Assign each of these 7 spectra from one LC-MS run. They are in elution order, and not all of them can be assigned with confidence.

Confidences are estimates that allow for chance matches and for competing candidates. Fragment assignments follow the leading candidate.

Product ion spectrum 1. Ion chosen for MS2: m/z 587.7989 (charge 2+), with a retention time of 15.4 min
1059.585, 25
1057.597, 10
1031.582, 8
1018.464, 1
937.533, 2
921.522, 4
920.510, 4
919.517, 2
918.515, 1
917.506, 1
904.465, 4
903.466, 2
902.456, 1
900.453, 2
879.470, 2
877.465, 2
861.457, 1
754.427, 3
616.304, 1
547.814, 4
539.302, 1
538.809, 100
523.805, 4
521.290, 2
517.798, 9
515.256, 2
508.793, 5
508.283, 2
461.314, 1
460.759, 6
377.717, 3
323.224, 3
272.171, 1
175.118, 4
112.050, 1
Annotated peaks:
175.12 → y1
461.31 → b1
515.26 → y5-H2O
538.81 → prec-H3PO4++
616.30 → y6-H3PO4
Best hit: [+304.2071]-RT[+79.9663]PSSSR
Chance of being right: 0.30
Next best: [+304.2071]-RTPSS[+79.9663]SR [0.20]; [+304.2071]-RTPSSS[+79.9663]R [0.20]; [+304.2071]-RTPS[+79.9663]SSR [0.20]
The doubt is over which residue is modified.
Source protein: Serine and arginine-rich splicing factor 11 (Srsf11, E9Q6E5); Species: Mus musculus

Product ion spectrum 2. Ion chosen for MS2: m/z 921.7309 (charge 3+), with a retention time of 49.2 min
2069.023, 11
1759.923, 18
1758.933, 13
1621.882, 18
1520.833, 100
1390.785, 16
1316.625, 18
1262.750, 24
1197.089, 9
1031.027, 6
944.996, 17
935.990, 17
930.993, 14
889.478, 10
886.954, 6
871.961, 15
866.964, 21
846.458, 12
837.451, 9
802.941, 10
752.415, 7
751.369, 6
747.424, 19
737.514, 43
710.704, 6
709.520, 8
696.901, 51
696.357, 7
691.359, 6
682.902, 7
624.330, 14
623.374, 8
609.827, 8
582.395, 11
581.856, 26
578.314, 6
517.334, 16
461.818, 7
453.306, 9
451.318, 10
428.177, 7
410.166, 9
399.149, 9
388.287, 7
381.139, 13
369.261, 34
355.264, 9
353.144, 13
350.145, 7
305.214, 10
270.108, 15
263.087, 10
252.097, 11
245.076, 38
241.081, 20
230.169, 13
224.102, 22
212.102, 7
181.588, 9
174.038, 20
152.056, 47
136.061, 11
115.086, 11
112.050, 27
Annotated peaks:
245.08 → y2-H2O
263.09 → y2
305.21 → cleaved tag
369.26 → b1++
453.31 → b3++
517.33 → b4++
581.86 → b5++
623.37 → b6-H3PO4++
709.52 → a1
737.51 → b1
752.42 → b8-H3PO4++
802.94 → b9-H3PO4++
846.46 → b10-H3PO4++
Best hit: [+304.2071]-K[+304.2071]PAQET[+79.9663]EETSSQES[+79.9663]AEED
Chance of being right: 0.65
Next best: [+304.2071]-K[+304.2071]PAQET[+79.9663]EETSS[+79.9663]QESAEED [0.20]; [+304.2071]-K[+304.2071]PAQETEET[+79.9663]SSQES[+79.9663]AEED [0.05]
The doubt is over which residue is modified.
Source protein: High mobility group protein HMGI-C (Hmga2, P52927); Species: Mus musculus

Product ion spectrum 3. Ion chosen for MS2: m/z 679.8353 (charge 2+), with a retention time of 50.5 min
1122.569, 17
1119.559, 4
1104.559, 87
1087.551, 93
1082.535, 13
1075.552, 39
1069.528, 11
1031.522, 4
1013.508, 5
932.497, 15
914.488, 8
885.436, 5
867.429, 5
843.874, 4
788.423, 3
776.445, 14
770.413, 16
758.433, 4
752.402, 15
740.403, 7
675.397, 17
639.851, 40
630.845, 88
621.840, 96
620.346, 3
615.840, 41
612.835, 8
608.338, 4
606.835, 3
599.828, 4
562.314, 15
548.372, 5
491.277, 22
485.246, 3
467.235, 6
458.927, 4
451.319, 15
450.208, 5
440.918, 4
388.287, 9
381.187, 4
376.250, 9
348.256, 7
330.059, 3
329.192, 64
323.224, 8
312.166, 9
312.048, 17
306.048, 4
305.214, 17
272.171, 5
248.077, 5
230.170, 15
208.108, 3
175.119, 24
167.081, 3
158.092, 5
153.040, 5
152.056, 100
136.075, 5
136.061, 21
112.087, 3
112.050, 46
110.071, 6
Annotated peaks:
112.09 → imm R-NH3
158.09 → y1-NH3
175.12 → y1
305.21 → cleaved tag
312.17 → y3-NH3
329.19 → y3
348.26 → a1
376.25 → b1
485.25 → y5-H3PO4
491.28 → b2
562.31 → b3
630.85 → prec-H3PO4++
675.40 → b4
758.43 → b5-H2O
770.41 → y8-H3PO4
776.45 → b5
885.44 → y9-H3PO4
932.50 → b7-H3PO4
Best hit: [+304.2071]-ADALTSS[+79.9663]PGR
Chance of being right: 0.90
Next best: [+304.2071]-ADALTS[+79.9663]SPGR [0.10]
The doubt is over which residue is modified.
Source protein: DNA replication licensing factor MCM2 (Mcm2, P97310); Species: Mus musculus; Stretches of unproven order: S6-S7, P8-G9

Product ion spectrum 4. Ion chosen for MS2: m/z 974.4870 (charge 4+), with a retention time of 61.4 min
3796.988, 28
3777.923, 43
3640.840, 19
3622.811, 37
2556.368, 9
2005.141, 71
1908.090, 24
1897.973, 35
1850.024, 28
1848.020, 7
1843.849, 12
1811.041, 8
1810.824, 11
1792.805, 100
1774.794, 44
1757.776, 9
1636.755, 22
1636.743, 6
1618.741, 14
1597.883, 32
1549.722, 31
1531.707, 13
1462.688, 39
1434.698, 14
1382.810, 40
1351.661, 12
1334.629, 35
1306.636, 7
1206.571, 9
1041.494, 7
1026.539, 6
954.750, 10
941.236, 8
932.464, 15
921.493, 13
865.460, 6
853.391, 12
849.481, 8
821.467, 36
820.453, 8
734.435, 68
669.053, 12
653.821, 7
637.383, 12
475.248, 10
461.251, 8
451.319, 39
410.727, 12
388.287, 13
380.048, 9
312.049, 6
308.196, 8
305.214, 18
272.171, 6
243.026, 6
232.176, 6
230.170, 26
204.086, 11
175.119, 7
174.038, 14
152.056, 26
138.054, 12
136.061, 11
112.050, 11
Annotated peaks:
305.21 → cleaved tag
308.20 → internal PPL
410.73 → b4++
451.32 → y1
475.25 → b5++
637.38 → y3
669.05 → y13+++
734.44 → y4
820.45 → b4
821.47 → y5
849.48 → y10++
853.39 → b12-H3PO4++
932.46 → b5-NH3
1206.57 → b7
1306.64 → a8
1334.63 → b8
1382.81 → y7
1434.70 → a9
1462.69 → b9
1531.71 → b10-H2O
1549.72 → b10
1618.74 → b11-H2O
1636.76 → b11
1792.81 → b13-H3PO4
1811.04 → y11
1908.09 → y12
2005.14 → y13
Best hit: [+304.2071]-TREEEPC[+57.0215]QQSSS[+79.9663]SPPLVTDK[+304.2071]ESPGEK[+304.2071]
Chance of being right: 0.50
Next best: [+304.2071]-TREEEPC[+57.0215]QQSSSS[+79.9663]PPLVTDK[+304.2071]ESPGEK[+304.2071] [0.45]
The doubt is over which residue is modified.

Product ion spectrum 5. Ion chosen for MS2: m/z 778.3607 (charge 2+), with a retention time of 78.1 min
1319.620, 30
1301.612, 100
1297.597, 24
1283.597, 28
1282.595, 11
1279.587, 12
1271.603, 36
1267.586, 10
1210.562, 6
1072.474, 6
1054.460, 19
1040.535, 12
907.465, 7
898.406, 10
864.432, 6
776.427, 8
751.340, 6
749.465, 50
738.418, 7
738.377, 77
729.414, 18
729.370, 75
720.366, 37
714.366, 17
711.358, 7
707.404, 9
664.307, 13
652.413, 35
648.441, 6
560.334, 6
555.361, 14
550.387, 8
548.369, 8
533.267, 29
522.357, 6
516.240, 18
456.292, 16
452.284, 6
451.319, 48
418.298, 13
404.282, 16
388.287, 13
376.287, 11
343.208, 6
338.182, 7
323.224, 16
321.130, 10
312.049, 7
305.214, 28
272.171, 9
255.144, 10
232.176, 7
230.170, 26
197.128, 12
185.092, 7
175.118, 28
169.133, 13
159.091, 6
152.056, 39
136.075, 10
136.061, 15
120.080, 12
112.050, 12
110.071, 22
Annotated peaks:
120.08 → imm F
175.12 → y1
305.21 → cleaved tag
376.29 → a1
404.28 → b1
516.24 → y5-NH3
533.27 → y5
560.33 → b3-H3PO4
664.31 → y6
707.40 → b4-H3PO4
729.37 → prec-H3PO4++
751.34 → y7
898.41 → y8
1054.46 → y10-H3PO4
Best hit: [+304.2071]-VSS[+79.9663]FSMPSSSR
Chance of being right: 0.65
Next best: [+304.2071]-VS[+79.9663]SFSMPSSSR [0.30]
The doubt is over which residue is modified.
Source protein: Inositol 1,4,5-trisphosphate-gated calcium channel ITPR3 (Itpr3, P70227); Species: Mus musculus

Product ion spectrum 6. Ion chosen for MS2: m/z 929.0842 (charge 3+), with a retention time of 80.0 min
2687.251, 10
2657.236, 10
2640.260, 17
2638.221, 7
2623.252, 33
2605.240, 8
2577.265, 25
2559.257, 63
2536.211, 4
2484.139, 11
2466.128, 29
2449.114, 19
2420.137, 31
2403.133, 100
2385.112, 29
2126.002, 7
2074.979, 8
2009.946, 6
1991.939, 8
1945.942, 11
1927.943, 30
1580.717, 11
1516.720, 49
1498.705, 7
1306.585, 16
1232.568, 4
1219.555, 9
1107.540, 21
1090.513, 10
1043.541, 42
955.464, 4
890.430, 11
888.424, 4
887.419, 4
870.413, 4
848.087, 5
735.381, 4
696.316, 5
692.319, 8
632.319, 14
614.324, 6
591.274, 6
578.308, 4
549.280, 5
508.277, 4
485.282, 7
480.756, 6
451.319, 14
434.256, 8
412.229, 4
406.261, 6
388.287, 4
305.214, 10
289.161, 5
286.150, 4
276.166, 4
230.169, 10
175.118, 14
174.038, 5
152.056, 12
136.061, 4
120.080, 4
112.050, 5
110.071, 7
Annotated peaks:
120.08 → imm F
175.12 → y1
289.16 → y2
305.21 → cleaved tag
406.26 → a1
434.26 → b1
485.28 → y4-CH4SO
549.28 → y4
614.32 → y5-CH4SO
632.32 → b3-CH4SO
696.32 → b3
890.43 → y7-CH4SO
1090.51 → y9-CH4SO
1107.54 → b7-H3PO4
1219.56 → y10-CH4SO
1306.59 → y11-CH4SO
1516.72 → y13-CH4SO
1580.72 → y13
1991.94 → y17-H3PO4
2009.95 → b15-H3PO4
Best hit: [+304.2071]-EM[+15.9949]DTART[+79.9663]PLSEAEFEEIM[+15.9949]NR
Chance of being right: 0.55
Next best: [+304.2071]-EM[+15.9949]DT[+79.9663]ARTPLSEAEFEEIM[+15.9949]NR [0.30]; none of these [0.15]
The doubt is over which residue is modified.
Source protein: Cleavage and polyadenylation specificity factor subunit 6 (Cpsf6, Q6NVF9); Species: Mus musculus

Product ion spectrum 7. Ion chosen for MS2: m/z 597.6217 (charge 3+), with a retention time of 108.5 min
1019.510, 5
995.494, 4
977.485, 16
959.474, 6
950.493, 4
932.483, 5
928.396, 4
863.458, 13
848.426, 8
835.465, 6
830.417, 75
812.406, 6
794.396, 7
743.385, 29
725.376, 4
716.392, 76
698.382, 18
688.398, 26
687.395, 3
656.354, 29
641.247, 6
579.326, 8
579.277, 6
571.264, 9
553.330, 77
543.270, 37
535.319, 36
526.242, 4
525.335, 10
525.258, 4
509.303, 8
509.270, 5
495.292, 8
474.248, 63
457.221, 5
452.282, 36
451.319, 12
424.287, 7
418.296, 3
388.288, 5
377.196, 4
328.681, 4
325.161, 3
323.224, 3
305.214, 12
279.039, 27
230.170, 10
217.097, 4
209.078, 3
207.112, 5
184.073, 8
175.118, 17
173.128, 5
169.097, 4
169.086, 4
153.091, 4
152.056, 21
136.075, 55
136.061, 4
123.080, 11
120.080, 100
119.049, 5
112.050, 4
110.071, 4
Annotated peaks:
120.08 → imm F
136.08 → imm Y
175.12 → y1
305.21 → cleaved tag
328.68 → y6-H3PO4++
377.20 → y3
424.29 → a1
452.28 → b1
457.22 → y4-NH3
474.25 → y4
525.34 → a2
535.32 → b2-H2O
543.27 → y5-H3PO4
553.33 → b2
641.25 → y5
656.35 → y6-H3PO4
688.40 → a3
698.38 → b3-H2O
716.39 → b3
743.39 → y7-H3PO4
830.42 → y8-H3PO4
835.47 → a4
863.46 → b4
928.40 → y8
932.48 → b5-H2O
950.49 → b5
977.49 → y9-H3PO4
1019.51 → b6-H2O
Best hit: [+304.2071]-FTYFSSLS[+79.9663]PMAR
Chance of being right: 0.99
Source protein: Uncharacterized protein C1orf198 homolog (Q8C3W1); Species: Mus musculus; Stretches of unproven order: S6-L7, M10-A11

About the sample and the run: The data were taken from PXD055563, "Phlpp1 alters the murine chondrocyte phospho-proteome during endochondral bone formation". The sample comes from Mus musculus. Recorded for this sample: material: chondrocytes; extract: phosphopeptide enriched (Fe-NTA); fraction: 01. Protein digestion was performed with trypsin. Spectrometer: Orbitrap Fusion Lumos.